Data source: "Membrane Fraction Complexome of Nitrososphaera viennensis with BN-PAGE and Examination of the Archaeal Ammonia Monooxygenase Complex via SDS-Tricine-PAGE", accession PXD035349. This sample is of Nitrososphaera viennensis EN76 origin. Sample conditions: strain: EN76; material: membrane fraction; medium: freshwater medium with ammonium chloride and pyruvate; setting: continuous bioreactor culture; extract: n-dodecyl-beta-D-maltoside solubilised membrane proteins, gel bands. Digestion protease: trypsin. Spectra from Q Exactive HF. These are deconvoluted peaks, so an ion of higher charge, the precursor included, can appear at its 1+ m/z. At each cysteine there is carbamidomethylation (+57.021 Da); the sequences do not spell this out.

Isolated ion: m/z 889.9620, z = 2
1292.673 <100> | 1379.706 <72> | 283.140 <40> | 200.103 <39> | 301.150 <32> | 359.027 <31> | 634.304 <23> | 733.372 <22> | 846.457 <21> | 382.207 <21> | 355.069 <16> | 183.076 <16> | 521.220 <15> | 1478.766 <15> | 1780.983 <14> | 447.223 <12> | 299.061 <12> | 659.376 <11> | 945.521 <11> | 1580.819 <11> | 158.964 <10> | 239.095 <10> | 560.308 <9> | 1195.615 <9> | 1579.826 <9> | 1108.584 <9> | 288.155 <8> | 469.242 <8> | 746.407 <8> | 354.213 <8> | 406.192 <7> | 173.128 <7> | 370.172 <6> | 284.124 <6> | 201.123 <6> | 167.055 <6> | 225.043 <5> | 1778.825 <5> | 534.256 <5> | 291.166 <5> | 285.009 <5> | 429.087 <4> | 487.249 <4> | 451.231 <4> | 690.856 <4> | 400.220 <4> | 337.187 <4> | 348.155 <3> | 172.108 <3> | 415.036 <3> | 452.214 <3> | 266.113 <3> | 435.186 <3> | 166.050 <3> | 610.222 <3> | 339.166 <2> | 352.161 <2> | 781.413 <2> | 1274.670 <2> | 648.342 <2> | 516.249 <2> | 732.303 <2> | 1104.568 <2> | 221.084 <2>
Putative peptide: AQTVSPSYVIVIDDGSK 99%
Modified residues: none
Monoisotopic mass: 1777.9098 Da
Mass error: -0.2 ppm
Backbone bonds with an ion: 13 of 16
Source protein: Glycosyltransferase 2-like domain-containing protein (NVIE_008700, A0A060HPF0)
Protein positions: 26-42
Observed mass: 1777.909 Da
Order not shown by the fragments: A1-Q2, G15-K17
Fragment matches: {"291.166": "y3", "406.192": "y4", "521.220": "y5", "634.304": "y6", "733.372": "y7", "846.457": "y8", "945.521": "y9", "1108.584": "y10", "1195.615": "y11", "1292.673": "y12", "1379.706": "y13", "1478.766": "y14", "1579.826": "y15", "200.103": "b2", "301.150": "b3", "400.220": "b4", "487.249": "b5", "1274.670": "y12-H2O", "781.413": "y15-H2O 2+", "183.076": "b2-NH3", "283.140": "b3-H2O", "284.124": "b3-NH3", "382.207": "b4-H2O", "469.242": "b5-H2O", "172.108": "a2", "173.128": "TV-CO internal", "201.123": "TV internal", "288.155": "TVS internal", "348.155": "PSY internal", "435.186": "SPSY internal", "447.223": "PSYV internal", "560.308": "PSYVI internal", "659.376": "PSYVIV internal", "1580.819": "y15 isotope"}